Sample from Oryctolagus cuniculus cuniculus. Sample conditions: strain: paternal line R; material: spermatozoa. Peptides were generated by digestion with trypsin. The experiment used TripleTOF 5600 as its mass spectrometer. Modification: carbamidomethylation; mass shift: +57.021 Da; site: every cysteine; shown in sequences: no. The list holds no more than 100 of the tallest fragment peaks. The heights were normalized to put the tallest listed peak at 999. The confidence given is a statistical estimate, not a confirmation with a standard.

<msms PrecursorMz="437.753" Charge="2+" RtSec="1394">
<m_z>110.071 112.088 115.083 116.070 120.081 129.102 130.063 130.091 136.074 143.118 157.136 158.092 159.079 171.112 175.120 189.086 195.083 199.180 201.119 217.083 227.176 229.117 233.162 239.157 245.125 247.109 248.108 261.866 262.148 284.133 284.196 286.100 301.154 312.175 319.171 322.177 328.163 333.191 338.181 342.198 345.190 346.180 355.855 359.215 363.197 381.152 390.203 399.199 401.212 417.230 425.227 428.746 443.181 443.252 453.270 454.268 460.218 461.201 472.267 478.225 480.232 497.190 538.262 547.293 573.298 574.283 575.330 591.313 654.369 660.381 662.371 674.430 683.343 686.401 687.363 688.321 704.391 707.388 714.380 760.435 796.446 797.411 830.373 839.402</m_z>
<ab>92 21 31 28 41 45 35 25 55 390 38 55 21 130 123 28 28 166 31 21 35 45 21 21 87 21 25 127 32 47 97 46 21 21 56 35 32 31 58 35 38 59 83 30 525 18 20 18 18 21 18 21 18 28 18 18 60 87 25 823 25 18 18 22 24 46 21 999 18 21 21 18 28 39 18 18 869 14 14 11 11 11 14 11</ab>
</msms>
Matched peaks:
| m/z | ion |
|---|---|
| 175.120 | y_1 |
| 262.148 | y_2 |
| 363.197 | y_3 |
| 478.225 | y_4 |
| 591.313 | y_5 |
| 704.391 | y_6 |
| 171.112 | b_2 |
| 284.196 | b_3 |
| 158.092 | y_1-17 |
| 245.125 | y_2-17 |
| 345.190 | y_3-18 |
| 460.218 | y_4-18 |
| 461.201 | y_4-17 |
| 573.298 | y_5-18 |
| 574.283 | y_5-17 |
| 687.363 | y_6-17 |
| 143.118 | a_2 |
| 428.746 | prec-18(2+) |
| 189.086 | TS internal |
| 199.180 | IL-28 internal |
| 227.176 | IL internal |
| 229.117 | ID internal |
| 342.198 | LID internal |
Best candidate: GILIDTSR [0.90] or GLLLDTSR [0.10]
PTMs: none | Chemical formula: C37H67N11O13 | Calculated mass: 873.4920 Da | Share of listed intensity explained: 72% | Bonds covered: 6 of 7 | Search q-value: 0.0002 | Precursor neutral mass: 873.491 Da | Residues the ladder does not order: G1-I2